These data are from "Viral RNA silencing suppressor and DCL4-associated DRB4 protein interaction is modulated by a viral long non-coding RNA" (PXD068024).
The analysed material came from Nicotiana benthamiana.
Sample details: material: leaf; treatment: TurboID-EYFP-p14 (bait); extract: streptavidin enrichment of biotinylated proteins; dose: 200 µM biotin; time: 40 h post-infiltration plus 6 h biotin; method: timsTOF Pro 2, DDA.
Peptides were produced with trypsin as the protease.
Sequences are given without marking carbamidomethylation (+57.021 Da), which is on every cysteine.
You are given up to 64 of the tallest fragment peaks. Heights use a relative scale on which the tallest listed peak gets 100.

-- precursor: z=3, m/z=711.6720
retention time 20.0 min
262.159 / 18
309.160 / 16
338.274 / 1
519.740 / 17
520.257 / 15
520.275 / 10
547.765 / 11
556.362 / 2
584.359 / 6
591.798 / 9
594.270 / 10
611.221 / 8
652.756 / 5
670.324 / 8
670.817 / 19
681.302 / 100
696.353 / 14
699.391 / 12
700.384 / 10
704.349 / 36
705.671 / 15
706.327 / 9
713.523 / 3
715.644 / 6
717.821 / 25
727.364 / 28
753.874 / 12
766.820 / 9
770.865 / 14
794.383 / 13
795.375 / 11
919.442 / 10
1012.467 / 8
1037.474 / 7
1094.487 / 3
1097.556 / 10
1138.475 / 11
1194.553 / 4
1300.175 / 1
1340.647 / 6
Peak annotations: 594.270: y5; 681.302: y6 +S; 794.383: y7 +I; 1037.474: y9 +NE; 1094.487: y10 +G; 717.821: y13++ +PNE; 584.359: b5; 699.391: b6 +D; 520.275: b9++ +PNE; 670.324: b12++ +GNE; 766.820: y14-NH3++; 556.362: a5; 705.671: prec-H2O+++
Hits:
  GKVWLDPNEGNEISM[+15.9949]ANSR: probable, 90%